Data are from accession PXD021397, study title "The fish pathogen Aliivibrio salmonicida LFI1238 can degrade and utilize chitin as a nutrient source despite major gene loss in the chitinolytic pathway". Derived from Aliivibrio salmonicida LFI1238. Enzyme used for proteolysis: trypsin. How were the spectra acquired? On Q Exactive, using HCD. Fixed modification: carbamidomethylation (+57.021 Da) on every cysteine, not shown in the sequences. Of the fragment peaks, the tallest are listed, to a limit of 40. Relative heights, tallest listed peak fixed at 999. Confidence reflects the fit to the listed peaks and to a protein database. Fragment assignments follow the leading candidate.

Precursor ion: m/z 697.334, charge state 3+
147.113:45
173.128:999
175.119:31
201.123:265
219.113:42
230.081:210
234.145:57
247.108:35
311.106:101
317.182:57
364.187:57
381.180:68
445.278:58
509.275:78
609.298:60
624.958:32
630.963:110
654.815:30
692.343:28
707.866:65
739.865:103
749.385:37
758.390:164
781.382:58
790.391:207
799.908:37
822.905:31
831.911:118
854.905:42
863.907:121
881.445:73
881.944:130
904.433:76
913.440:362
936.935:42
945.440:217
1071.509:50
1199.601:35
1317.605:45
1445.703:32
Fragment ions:
ion	m/z
a2	173.13
y16-CH4SO²⁺	913.44
b2	201.12
y16²⁺	945.44
y14²⁺	790.39
y14-CH4SO²⁺	758.39
y15²⁺	863.91
y15-CH4SO²⁺	831.91
y13²⁺	739.87
internal YM[+15.9949]	311.11
y4	509.28
y3	381.18
y13-CH4SO²⁺	707.87
y14-H2O²⁺	781.38
y4-CH4SO	445.28
y3-CH4SO	317.18
b3	364.19
y2	234.15
y1	147.11
y16-NH3²⁺	936.94
y15-H2O²⁺	854.91
y11²⁺	654.82
Candidate peptides: {"TVYM[+15.9949]TGLIRDENGDKM[+15.9949]SK": "99%"}
Modified residues: oxidation on M4 and oxidation on M16 | Formula: C86H144N24O32S2 | Matched intensity: 75% | Cleavages seen: 9 of 17 | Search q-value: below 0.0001 | Protein: Valine--tRNA ligase (valS, B6EMT0) | Protein positions: 540-557 | Species: Aliivibrio salmonicida | Precursor neutral mass: 2088.980 Da